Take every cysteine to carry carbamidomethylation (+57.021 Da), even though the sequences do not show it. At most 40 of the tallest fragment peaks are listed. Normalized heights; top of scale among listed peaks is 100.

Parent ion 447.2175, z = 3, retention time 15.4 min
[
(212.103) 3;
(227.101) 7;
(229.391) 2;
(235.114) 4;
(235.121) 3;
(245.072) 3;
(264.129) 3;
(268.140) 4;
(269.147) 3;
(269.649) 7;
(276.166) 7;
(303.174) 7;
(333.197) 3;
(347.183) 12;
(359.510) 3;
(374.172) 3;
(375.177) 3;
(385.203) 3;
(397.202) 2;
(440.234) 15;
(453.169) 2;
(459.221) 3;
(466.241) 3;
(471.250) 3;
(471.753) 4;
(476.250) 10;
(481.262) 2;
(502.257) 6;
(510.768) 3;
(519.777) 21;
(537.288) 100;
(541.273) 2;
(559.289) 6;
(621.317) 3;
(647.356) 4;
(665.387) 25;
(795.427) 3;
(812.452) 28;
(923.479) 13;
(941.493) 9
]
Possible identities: {"GEDPEFKPHGAR": 0.99}
Chemical formula: C58H86N18O19
Calculated monoisotopic mass: 1338.6317 Da
Matched intensity: 71%
Bonds covered: 7 of 11
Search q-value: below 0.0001
Protein: histidine kinase (CCNA_03027, A0A0H3CDR0)
Protein's organism: Caulobacter vibrioides
Neutral mass: 1338.631 Da
Residues the ladder does not order: G1-D3, G10-R12
Peak assignments: [(537.288, "y5"), (812.452, "y7"), (665.387, "y6"), (519.777, "y9(2+)"), (440.234, "y4"), (923.479, "y8-H2O"), (941.493, "y8"), (303.174, "y3"), (227.101, "internal-PE"), (471.250, "y8(2+)"), (235.121, "internal-PH"), (269.147, "y5(2+)"), (510.768, "y9-H2O(2+)"), (374.172, "internal-PEF"), (333.197, "y6(2+)"), (795.427, "y7-NH3")]

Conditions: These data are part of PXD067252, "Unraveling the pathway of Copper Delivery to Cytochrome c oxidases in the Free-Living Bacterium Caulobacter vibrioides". The sample derives from Caulobacter vibrioides NA1000. The sample: strain: NA1000; material: whole cells. enzyme=trypsin. Acquisition instrument: timsTOF Pro.